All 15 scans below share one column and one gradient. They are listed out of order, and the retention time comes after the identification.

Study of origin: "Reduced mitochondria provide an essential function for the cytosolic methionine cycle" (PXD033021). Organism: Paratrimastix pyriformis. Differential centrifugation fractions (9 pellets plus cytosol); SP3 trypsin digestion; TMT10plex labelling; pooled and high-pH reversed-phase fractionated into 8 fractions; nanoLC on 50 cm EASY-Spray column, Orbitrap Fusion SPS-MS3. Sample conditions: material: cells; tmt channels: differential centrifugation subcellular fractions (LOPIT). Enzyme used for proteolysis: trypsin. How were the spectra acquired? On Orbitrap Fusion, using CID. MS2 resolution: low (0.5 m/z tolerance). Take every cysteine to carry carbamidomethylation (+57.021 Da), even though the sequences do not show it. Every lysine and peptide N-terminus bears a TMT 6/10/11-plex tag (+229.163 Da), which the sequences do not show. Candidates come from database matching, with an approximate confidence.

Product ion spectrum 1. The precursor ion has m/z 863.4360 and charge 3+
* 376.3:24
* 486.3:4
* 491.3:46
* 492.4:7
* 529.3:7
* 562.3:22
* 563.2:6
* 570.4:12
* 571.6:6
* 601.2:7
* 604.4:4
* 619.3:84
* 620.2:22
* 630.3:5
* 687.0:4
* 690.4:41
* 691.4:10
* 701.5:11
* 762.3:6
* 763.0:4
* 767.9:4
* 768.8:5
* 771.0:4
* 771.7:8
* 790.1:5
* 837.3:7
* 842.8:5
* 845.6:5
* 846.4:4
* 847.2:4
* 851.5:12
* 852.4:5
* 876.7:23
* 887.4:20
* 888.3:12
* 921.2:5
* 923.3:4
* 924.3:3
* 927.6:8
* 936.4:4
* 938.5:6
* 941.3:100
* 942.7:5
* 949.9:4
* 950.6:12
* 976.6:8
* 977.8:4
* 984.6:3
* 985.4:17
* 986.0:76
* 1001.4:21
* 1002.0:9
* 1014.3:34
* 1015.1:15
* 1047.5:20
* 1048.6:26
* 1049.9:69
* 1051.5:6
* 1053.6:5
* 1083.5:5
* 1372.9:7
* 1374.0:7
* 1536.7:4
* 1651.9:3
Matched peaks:
| m/z | ion |
|---|---|
| 376.3 | y1 +K |
| 491.3 | y2 +D |
| 562.3 | y3 +A |
| 619.3 | y4 +G |
| 690.4 | y5 +A |
| 938.5 | y7 +TF |
| 1053.6 | y8 +D |
| 851.5 | y13(2+) |
| 529.3 | b2 +WL |
| 630.3 | b3 +T |
| 701.5 | b4 +A |
| 887.4 | b5 +W |
| 1047.5 | b6 +C |
| 687.0 | b9(2+) +PLD |
| 876.7 | b12(2+) +YDT |
| 949.9 | b13(2+) +F |
| 985.4 | b14(2+) +A |
| 1014.3 | b15(2+) +G |
| 1049.9 | b16(2+) +A |
| 941.3 | b13-H2O(2+) |
| 976.6 | b14-H2O(2+) |
| 492.4 | y2 13C |
| 563.2 | y3 13C |
| 620.2 | y4 13C |
| 691.4 | y5 13C |
| 888.3 | b5 13C |
ID: WLTAWCPLDYDTFAGADK (almost certain)
tR = 160.5 min

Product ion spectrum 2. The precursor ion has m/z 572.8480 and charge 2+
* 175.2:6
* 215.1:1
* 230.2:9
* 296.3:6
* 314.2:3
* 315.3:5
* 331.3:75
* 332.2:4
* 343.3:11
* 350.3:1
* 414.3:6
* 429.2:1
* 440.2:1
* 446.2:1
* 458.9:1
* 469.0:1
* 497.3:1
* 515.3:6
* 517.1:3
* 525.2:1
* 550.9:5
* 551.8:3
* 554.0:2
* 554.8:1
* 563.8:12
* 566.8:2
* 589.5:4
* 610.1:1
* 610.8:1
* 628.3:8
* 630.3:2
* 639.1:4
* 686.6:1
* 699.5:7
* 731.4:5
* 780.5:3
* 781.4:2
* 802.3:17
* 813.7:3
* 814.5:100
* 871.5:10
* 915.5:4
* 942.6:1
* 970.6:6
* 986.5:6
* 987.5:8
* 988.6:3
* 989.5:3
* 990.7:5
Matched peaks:
| m/z | ion |
|---|---|
| 175.2 | y1 +R |
| 331.3 | y3 +GV |
| 517.1 | y5 +AD |
| 731.4 | y7 +TL |
| 802.3 | y8 +A |
| 343.3 | b1 +I |
| 414.3 | b2 +A |
| 515.3 | b3 +T |
| 628.3 | b4 +L |
| 699.5 | b5 +A |
| 814.5 | b6 +D |
| 871.5 | b7 +G |
| 970.6 | b8 +V |
| 314.2 | y3-NH3 |
| 315.3 | a1 |
| 563.8 | precursor-H2O(2+) |
ID: IATLADGVR (almost certain)
tR = 82.2 min

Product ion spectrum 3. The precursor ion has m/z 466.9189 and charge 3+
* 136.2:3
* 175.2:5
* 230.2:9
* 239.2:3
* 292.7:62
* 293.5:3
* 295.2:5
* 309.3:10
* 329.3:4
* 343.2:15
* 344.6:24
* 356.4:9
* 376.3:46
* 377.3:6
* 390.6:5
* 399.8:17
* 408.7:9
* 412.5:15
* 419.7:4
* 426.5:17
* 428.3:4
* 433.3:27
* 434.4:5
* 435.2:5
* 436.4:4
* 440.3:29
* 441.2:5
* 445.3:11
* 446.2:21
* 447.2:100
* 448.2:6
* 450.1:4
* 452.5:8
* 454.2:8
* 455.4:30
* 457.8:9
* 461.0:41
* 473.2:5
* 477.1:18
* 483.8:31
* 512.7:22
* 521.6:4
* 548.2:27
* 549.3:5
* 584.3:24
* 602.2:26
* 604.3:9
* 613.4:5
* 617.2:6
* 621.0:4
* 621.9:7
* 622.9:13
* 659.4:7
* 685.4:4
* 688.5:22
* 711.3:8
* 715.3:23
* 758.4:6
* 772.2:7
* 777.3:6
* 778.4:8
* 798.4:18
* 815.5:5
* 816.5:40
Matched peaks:
| m/z | ion |
|---|---|
| 376.3 | y1 +K |
| 433.3 | y2 +G |
| 548.2 | y3 +D |
| 711.3 | y4 +Y |
| 356.4 | y4(2+) |
| 473.2 | y6(2+) +YA |
| 454.2 | b2 +HS |
| 617.2 | b3 +Y |
| 309.3 | b3(2+) |
| 688.5 | b4 +A |
| 344.6 | b4(2+) |
| 426.5 | b5(2+) +Y |
| 483.8 | b6(2+) +D |
| 512.7 | b7(2+) +G |
| 461.0 | precursor-H2O(3+) |
| 136.2 | immonium Y |
| 377.3 | y1 13C |
| 434.4 | y2 13C |
| 549.3 | y3 13C |
ID: HSYAYDGK (almost certain)
tR = 42.6 min

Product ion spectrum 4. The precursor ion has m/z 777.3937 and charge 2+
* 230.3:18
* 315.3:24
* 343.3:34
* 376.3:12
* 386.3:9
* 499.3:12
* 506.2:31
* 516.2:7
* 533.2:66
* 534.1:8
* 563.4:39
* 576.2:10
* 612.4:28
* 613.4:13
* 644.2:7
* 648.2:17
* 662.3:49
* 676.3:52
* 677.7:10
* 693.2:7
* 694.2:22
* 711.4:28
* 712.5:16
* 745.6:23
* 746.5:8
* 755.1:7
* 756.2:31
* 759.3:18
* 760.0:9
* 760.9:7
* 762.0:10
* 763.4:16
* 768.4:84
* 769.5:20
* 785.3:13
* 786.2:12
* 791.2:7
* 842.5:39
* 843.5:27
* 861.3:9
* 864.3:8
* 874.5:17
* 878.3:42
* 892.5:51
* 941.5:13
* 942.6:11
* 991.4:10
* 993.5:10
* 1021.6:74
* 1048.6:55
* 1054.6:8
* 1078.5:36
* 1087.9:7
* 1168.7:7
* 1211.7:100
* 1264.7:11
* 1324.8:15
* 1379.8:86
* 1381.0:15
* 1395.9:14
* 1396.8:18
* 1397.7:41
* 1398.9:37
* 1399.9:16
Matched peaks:
| m/z | ion |
|---|---|
| 533.2 | y4 |
| 662.3 | y5 +E |
| 791.2 | y6 +E |
| 878.3 | y7 +S |
| 991.4 | y8 +I |
| 1048.6 | y9 +G |
| 1211.7 | y10 +Y |
| 343.3 | b1 +L |
| 506.2 | b2 +Y |
| 563.4 | b3 +G |
| 676.3 | b4 +I |
| 763.4 | b5 +S |
| 892.5 | b6 +E |
| 1021.6 | b7 +E |
| 1078.5 | b8 +G |
| 1264.7 | b9 +W |
| 1379.8 | b10 +D |
| 516.2 | y4-NH3 |
| 644.2 | y5-H2O |
| 861.3 | y7-NH3 |
| 745.6 | b5-H2O |
| 874.5 | b6-H2O |
| 315.3 | a1 |
| 993.5 | a7 |
| 768.4 | precursor-H2O(2+) |
| 534.1 | y4 13C |
| 746.5 | b5-H2O 13C |
ID: LYGISEEGWDR (almost certain)
tR = 102.8 min

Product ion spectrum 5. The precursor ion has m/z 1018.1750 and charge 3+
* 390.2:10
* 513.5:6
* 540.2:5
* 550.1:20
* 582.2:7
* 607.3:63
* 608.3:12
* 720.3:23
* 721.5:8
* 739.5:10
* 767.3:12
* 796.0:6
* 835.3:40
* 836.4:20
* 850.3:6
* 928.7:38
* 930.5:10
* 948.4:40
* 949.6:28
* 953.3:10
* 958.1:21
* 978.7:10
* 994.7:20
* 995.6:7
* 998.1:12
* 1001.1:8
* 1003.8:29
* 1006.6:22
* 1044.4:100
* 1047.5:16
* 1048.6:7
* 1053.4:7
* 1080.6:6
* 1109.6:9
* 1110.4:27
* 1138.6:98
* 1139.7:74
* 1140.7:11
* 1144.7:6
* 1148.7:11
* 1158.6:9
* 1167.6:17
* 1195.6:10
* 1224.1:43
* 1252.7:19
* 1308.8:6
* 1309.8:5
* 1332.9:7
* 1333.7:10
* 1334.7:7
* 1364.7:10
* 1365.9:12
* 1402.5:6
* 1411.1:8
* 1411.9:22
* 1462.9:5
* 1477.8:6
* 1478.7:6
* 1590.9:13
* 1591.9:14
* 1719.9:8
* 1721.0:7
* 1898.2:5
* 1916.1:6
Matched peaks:
| m/z | ion |
|---|---|
| 390.2 | y4 |
| 550.1 | y5 +C |
| 607.3 | y6 +G |
| 720.3 | y7 +L |
| 835.3 | y8 +D |
| 948.4 | y9 +L |
| 1047.5 | y10 +V |
| 1333.7 | y13 +GQT |
| 1462.9 | y14 +E |
| 958.1 | y18(2+) |
| 540.2 | b2 +FY |
| 1138.6 | b8 |
| 1364.7 | b10 +PE |
| 1477.8 | b11 +L |
| 1590.9 | b12 +I |
| 796.0 | b12(2+) |
| 1719.9 | b13 +E |
| 953.3 | b15(2+) +GQ |
| 1003.8 | b16(2+) +T |
| 1109.6 | b18(2+) +VL |
| 1167.6 | b19(2+) +D |
| 1224.1 | b20(2+) +L |
| 1411.1 | b24(2+) |
| 930.5 | y9-H2O |
| 994.7 | b16-H2O(2+) |
| 1044.4 | b17-H2O(2+) |
| 739.5 | b11(2+) or b4-H2O |
| 1148.7 | y22(2+) or y11 |
| 608.3 | y6 13C |
| 721.5 | y7 13C |
| 836.4 | y8 13C |
| 949.6 | y9 13C |
| 1048.6 | y10 13C |
| 1139.7 | b8 13C |
| 1334.7 | y13 13C |
| 1478.7 | b11 13C |
| 1591.9 | b12 13C |
| 1721.0 | b13 13C |
ID: FYGCGNPIPELIEGQTVLDLGCGTGR (almost certain)
tR = 159.1 min

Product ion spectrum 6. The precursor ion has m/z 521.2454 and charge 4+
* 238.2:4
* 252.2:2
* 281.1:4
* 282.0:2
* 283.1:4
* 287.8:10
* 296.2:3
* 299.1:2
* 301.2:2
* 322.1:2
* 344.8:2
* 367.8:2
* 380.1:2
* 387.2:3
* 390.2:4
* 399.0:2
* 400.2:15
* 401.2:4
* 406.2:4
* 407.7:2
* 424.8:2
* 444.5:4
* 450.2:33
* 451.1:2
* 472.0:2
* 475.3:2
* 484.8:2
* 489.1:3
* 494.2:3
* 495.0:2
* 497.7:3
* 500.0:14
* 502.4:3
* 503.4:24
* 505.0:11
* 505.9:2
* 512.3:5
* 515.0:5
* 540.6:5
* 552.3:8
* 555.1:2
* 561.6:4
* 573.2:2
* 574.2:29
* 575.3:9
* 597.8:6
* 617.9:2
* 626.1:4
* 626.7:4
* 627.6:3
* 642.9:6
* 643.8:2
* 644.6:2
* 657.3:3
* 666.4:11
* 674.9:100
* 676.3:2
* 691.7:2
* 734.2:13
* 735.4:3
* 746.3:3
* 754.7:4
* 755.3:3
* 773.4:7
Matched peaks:
| m/z | ion |
|---|---|
| 400.2 | y3 +PQR |
| 597.8 | y9(2+) |
| 674.9 | y11(2+) +PG |
| 450.2 | y11(3+) |
| 390.2 | b1 +C |
| 503.4 | b2 +L |
| 574.2 | b3 +A |
| 287.8 | b3(2+) |
| 734.2 | b4 +C |
| 401.2 | y3 13C |
| 575.3 | b3 13C |
| 735.4 | b4 13C |
ID: CLACPGNHDQYHPQR (almost certain)
tR = 39.8 min

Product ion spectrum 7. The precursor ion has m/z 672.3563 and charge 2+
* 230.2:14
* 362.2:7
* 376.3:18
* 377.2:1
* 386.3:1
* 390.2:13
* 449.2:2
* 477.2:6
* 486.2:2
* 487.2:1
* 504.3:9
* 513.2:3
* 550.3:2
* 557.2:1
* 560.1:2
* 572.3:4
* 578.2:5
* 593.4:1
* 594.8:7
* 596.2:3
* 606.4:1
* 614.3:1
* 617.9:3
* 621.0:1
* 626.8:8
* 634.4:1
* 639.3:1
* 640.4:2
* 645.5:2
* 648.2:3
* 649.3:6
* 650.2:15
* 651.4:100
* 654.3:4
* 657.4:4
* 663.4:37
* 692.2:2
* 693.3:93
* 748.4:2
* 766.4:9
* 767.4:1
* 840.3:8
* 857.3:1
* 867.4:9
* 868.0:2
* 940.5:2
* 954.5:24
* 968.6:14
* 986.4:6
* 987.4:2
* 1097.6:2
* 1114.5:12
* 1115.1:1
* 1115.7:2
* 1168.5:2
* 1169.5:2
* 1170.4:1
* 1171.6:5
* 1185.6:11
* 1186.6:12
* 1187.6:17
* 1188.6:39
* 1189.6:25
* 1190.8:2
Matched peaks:
| m/z | ion |
|---|---|
| 376.3 | y1 +K |
| 504.3 | y2 +Q |
| 651.4 | y3 +F |
| 766.4 | y4 +D |
| 867.4 | y5 +T |
| 954.5 | y6 +S |
| 390.2 | b1 +C |
| 477.2 | b2 +S |
| 578.2 | b3 +T |
| 693.3 | b4 +D |
| 840.3 | b5 +F |
| 968.6 | b6 +Q |
| 362.2 | a1 |
| 449.2 | a2 |
| 940.5 | a6 |
| 663.4 | precursor-H2O(2+) |
| 377.2 | y1 13C |
| 767.4 | y4 13C |
ID: CSTDFQK (almost certain)
tR = 58.4 min

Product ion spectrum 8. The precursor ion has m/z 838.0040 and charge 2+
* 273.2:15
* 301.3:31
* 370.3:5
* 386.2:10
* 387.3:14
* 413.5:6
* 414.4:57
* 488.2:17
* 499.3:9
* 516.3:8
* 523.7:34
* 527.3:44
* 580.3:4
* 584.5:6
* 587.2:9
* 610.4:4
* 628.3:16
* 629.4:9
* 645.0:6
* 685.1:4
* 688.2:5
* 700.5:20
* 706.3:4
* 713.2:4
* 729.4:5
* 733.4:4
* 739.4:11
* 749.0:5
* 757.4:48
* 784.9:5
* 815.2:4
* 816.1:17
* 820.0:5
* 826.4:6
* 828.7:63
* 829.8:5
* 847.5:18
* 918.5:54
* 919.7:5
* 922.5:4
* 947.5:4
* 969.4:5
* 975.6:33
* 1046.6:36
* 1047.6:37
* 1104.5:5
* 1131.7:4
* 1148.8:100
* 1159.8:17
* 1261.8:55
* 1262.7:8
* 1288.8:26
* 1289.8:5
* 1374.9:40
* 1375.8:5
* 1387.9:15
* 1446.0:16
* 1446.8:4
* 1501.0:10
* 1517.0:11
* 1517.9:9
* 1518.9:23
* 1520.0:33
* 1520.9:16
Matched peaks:
| m/z | ion |
|---|---|
| 387.3 | y3 +VIR |
| 516.3 | y4 +E |
| 700.5 | y6 +AL |
| 847.5 | y7 +F |
| 918.5 | y8 +A |
| 1047.6 | y9 +E |
| 1148.8 | y10 +T |
| 1261.8 | y11 +L |
| 1374.9 | y12 +L |
| 688.2 | y12(2+) |
| 301.3 | b1 +A |
| 414.4 | b2 +L |
| 527.3 | b3 +L |
| 628.3 | b4 +T |
| 757.4 | b5 +E |
| 828.7 | b6 +A |
| 975.6 | b7 +F |
| 1046.6 | b8 +A |
| 1159.8 | b9 +L |
| 1288.8 | b10 +E |
| 1387.9 | b11 +V |
| 1501.0 | b12 +I |
| 370.3 | y3-NH3 |
| 610.4 | b4-H2O |
| 739.4 | b5-H2O |
| 273.2 | a1 |
| 386.2 | a2 |
| 499.3 | y4-NH3 or a3 |
| 829.8 | b6 13C |
| 1262.7 | y11 13C |
| 1289.8 | b10 13C |
| 1375.8 | y12 13C |
ID: ALLTEAFALEVIR (almost certain)
tR = 152.7 min

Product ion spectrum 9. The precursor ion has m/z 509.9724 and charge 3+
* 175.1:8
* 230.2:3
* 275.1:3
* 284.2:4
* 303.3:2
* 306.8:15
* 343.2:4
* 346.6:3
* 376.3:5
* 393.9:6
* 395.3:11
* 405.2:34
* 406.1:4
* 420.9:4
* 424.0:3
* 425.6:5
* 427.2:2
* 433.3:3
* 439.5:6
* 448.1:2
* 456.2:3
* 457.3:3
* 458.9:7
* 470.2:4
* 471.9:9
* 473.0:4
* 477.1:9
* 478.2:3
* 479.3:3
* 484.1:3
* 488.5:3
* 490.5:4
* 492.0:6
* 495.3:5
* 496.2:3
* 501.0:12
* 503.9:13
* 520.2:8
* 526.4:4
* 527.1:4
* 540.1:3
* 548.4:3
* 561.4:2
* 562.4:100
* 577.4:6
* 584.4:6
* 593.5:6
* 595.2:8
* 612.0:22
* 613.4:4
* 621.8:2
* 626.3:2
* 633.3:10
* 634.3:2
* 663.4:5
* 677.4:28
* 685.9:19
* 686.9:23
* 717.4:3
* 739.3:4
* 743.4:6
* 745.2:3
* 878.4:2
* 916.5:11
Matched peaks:
| m/z | ion |
|---|---|
| 175.1 | y1 +R |
| 405.2 | y3 +VM |
| 520.2 | y4 +D |
| 633.3 | y5 +I |
| 916.5 | y7 +PW |
| 458.9 | y7(2+) |
| 593.5 | y9(2+) +LR |
| 343.2 | b1 +L |
| 306.8 | b3(2+) +LR |
| 562.4 | b7(2+) |
| 612.0 | b8(2+) +V |
| 677.4 | b9(2+) +M |
| 503.9 | precursor-H2O(3+) |
| 406.1 | y3 13C |
| 634.3 | y5 13C |
ID: LLRPWIDVMR (almost certain)
tR = 116.4 min

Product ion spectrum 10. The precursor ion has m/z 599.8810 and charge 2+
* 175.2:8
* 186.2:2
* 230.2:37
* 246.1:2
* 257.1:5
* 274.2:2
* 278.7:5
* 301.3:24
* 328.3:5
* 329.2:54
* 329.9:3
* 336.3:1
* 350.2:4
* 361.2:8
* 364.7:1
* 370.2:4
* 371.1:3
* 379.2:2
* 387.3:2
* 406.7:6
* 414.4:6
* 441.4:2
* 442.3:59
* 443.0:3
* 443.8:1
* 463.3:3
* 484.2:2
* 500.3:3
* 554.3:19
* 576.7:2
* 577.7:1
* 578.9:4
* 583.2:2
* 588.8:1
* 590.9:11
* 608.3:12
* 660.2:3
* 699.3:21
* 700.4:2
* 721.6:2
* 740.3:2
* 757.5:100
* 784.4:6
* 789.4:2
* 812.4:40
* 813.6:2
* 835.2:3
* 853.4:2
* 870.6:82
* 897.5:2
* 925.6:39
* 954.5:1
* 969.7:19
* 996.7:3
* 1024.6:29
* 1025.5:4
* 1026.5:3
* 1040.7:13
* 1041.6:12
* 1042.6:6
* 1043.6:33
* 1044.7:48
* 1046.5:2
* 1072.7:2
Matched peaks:
| m/z | ion |
|---|---|
| 175.2 | y1 +R |
| 274.2 | y2 +V |
| 387.3 | y3 +I |
| 500.3 | y4 +I |
| 757.5 | y6 +PC |
| 379.2 | y6(2+) |
| 870.6 | y7 +L |
| 329.2 | b1 +V |
| 442.3 | b2 +L |
| 699.3 | b4 +PC |
| 812.4 | b5 +I |
| 925.6 | b6 +I |
| 1024.6 | b7 +V |
| 257.1 | y2-NH3 |
| 370.2 | y3-NH3 |
| 301.3 | a1 |
| 414.4 | a2 |
| 996.7 | a7 |
| 590.9 | precursor-H2O(2+) |
| 700.4 | b4 13C |
| 813.6 | b5 13C |
| 1025.5 | b7 13C |
ID: VLPCIIVR (highly likely); alternatively VIPCILVR (less likely)
tR = 107.9 min

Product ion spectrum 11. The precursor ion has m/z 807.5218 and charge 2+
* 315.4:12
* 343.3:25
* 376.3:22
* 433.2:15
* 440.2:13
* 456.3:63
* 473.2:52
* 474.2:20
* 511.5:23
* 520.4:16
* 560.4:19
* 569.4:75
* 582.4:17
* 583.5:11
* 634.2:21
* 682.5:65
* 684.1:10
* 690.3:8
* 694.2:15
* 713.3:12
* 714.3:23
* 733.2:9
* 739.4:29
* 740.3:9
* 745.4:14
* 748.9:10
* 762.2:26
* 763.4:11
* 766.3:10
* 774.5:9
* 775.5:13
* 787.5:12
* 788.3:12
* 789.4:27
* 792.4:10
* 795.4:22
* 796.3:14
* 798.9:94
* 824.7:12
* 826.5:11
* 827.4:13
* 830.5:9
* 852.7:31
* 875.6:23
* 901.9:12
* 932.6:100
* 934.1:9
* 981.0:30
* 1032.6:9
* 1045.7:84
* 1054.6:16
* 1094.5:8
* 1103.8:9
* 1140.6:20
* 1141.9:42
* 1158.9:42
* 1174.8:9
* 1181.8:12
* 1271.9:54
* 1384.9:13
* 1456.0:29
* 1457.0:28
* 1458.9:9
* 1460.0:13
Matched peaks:
| m/z | ion |
|---|---|
| 376.3 | y1 +K |
| 433.2 | y2 +G |
| 520.4 | y3 +S |
| 875.6 | y6 +LQN |
| 932.6 | y7 +G |
| 1045.7 | y8 +L |
| 1158.9 | y9 +I |
| 1271.9 | y10 +L |
| 343.3 | b1 +I |
| 456.3 | b2 +L |
| 569.4 | b3 +I |
| 682.5 | b4 +L |
| 852.7 | b6 +GL |
| 1181.8 | b9 +QNS |
| 315.4 | a1 |
| 824.7 | a6 |
| 798.9 | precursor-H2O(2+) |
ID: ILILGLQNSGK (almost certain)
tR = 123.4 min

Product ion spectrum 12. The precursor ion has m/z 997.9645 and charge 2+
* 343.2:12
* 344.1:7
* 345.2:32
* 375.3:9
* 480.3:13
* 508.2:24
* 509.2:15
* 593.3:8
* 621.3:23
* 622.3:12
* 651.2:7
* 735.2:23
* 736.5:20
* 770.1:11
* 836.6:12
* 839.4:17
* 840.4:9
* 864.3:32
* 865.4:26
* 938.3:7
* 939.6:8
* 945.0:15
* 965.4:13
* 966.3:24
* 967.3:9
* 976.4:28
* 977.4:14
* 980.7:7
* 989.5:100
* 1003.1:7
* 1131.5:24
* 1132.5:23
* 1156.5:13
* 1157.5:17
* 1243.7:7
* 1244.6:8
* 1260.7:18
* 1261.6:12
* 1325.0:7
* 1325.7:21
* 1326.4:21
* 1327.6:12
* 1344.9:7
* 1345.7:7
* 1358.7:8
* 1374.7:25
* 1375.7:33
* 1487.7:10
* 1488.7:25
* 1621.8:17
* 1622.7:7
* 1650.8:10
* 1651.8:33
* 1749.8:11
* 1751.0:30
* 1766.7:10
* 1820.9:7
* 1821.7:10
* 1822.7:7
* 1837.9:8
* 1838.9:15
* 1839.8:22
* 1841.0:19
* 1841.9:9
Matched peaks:
| m/z | ion |
|---|---|
| 375.3 | y3 +EAR |
| 651.2 | y5 +FE |
| 839.4 | y7 +ST |
| 1131.5 | y9 +EY |
| 1260.7 | y10 +E |
| 1374.7 | y11 +N |
| 1487.7 | y12 +L |
| 1650.8 | y13 +Y |
| 345.2 | b1 +D |
| 508.2 | b2 +Y |
| 621.3 | b3 +L |
| 864.3 | b5 +NE |
| 1156.5 | b7 +EY |
| 1243.7 | b8 +S |
| 1344.9 | b9 +T |
| 1749.8 | b12 +FEE |
| 1820.9 | b13 +A |
| 976.4 | b6-NH3 |
| 480.3 | a2 |
| 593.3 | a3 |
| 965.4 | a6 |
| 735.2 | b4 or y6-NH3 |
| 622.3 | b3 13C |
| 840.4 | y7 13C |
| 977.4 | b6-NH3 13C |
| 1261.6 | y10 13C |
ID: DYLNEEYSTFEEAR (almost certain)
tR = 102.4 min

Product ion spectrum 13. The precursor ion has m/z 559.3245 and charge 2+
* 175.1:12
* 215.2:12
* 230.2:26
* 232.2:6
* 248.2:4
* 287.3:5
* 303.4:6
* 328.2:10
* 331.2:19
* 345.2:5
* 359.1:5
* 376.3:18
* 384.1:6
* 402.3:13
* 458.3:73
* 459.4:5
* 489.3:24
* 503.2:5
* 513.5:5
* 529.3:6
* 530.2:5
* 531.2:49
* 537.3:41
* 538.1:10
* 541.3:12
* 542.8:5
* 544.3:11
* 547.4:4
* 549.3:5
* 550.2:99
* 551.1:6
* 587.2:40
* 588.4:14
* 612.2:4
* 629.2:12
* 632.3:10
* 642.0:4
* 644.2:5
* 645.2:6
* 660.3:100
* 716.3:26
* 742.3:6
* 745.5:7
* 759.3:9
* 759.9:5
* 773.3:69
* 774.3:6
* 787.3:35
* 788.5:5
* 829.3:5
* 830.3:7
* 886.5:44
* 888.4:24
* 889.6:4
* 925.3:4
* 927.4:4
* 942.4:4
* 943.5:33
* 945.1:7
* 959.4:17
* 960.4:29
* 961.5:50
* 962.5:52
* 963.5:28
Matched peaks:
| m/z | ion |
|---|---|
| 175.1 | y1 +R |
| 232.2 | y2 +G |
| 345.2 | y3 +I |
| 458.3 | y4 +I |
| 587.2 | y5 +E |
| 716.3 | y6 +E |
| 787.3 | y7 +A |
| 331.2 | b1 +T |
| 402.3 | b2 +A |
| 531.2 | b3 +E |
| 660.3 | b4 +E |
| 773.3 | b5 +I |
| 886.5 | b6 +I |
| 943.5 | b7 +G |
| 328.2 | y3-NH3 |
| 503.2 | a3 |
| 632.3 | a4 |
| 550.2 | precursor-H2O(2+) |
| 459.4 | y4 13C |
| 588.4 | y5 13C |
| 774.3 | b5 13C |
| 788.5 | y7 13C |
ID: TAEEIIGR (almost certain)
tR = 65.1 min

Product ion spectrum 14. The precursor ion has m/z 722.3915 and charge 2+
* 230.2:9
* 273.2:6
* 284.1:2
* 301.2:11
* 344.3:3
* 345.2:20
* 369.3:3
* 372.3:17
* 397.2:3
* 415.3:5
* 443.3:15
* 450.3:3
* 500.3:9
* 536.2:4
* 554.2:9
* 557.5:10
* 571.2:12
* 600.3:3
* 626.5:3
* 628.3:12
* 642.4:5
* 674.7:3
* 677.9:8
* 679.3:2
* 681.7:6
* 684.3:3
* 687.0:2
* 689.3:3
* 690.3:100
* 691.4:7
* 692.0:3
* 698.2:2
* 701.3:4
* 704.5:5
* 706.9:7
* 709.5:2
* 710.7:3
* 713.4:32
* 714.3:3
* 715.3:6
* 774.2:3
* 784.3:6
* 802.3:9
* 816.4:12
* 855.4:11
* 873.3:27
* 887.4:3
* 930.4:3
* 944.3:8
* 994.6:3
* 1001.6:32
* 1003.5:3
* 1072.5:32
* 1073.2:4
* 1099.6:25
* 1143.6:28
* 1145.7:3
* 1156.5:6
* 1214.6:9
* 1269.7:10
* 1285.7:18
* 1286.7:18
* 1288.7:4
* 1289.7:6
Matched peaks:
| m/z | ion |
|---|---|
| 345.2 | y3 +GIR |
| 571.2 | y5 +PE |
| 642.4 | y6 +A |
| 816.4 | y8 +SS |
| 887.4 | y9 +A |
| 1001.6 | y11 +GG |
| 1072.5 | y12 +A |
| 1143.6 | y13 +A |
| 301.2 | b1 +A |
| 372.3 | b2 +A |
| 443.3 | b3 +A |
| 500.3 | b4 +G |
| 557.5 | b5 +G |
| 628.3 | b6 +A |
| 715.3 | b7 +S |
| 802.3 | b8 +S |
| 873.3 | b9 +A |
| 1099.6 | b11 +PE |
| 1156.5 | b12 +G |
| 1269.7 | b13 +I |
| 554.2 | y5-NH3 |
| 784.3 | b8-H2O |
| 855.4 | b9-H2O |
| 273.2 | a1 |
| 344.3 | a2 |
| 415.3 | a3 |
| 600.3 | a6 |
| 713.4 | precursor-H2O(2+) |
ID: AAAGGASSAPEGIR (almost certain)
tR = 48.3 min

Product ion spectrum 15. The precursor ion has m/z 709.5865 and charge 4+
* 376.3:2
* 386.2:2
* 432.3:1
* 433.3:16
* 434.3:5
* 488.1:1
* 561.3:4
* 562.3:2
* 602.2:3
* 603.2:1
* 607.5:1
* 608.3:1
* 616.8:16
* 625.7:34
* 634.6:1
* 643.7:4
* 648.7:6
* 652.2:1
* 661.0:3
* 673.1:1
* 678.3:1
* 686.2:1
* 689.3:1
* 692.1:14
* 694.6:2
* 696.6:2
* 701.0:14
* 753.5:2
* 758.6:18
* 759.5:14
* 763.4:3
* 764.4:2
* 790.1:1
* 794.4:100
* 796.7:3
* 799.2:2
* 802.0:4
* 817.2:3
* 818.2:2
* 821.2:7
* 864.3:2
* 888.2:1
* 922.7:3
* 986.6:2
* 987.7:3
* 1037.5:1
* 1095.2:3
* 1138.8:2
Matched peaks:
| m/z | ion |
|---|---|
| 376.3 | y1 +K |
| 433.3 | y2 +G |
| 561.3 | y3 +Q |
| 763.4 | y5 +DS |
| 625.7 | y9(2+) |
| 661.0 | y10(2+) +A |
| 758.6 | b12(2+) |
| 922.7 | b15(2+) +APC |
| 986.6 | b16(2+) +Q |
| 434.3 | y2 13C |
| 562.3 | y3 13C |
| 764.4 | y5 13C |
ID: TGQEHCQGTGMVAPCQTDSQGK (almost certain)
tR = 52.7 min